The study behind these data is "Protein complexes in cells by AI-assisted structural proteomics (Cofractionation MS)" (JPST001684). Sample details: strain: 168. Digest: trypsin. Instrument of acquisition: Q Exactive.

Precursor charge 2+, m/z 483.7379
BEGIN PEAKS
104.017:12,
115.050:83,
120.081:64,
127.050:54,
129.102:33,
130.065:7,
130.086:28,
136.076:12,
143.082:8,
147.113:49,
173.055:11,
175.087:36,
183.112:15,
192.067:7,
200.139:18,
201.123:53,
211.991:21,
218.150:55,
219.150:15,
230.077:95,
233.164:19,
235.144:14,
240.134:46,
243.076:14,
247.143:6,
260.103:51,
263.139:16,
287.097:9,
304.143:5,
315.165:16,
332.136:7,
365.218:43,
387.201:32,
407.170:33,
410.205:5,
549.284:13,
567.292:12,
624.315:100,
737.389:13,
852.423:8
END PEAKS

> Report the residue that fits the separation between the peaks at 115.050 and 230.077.
They sit 115.027 apart, and that matches aspartate (D) (residue mass 115.027).

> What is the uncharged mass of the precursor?
It comes to 965.461 Da, via (m/z − 1.00728) × 2.

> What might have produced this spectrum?
GGDLGW[+15.9949]FAK (0.90)

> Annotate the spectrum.
115.050 -> b2, 120.081 -> imm. F, 129.102 -> y1-H2O, 130.086 -> y1-NH3, 147.113 -> y1, 173.055 -> int GD, 200.139 -> y2-H2O, 201.123 -> y2-NH3, 218.150 -> y2, 230.077 -> b3, 260.103 -> int GW[+15.9949], 365.218 -> y3, 407.170 -> int GW[+15.9949]F, 549.284 -> y4-H2O, 567.292 -> y4, 624.315 -> y5, 852.423 -> y7

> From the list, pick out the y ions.
y1, y2, y3, y4, y5 and y7.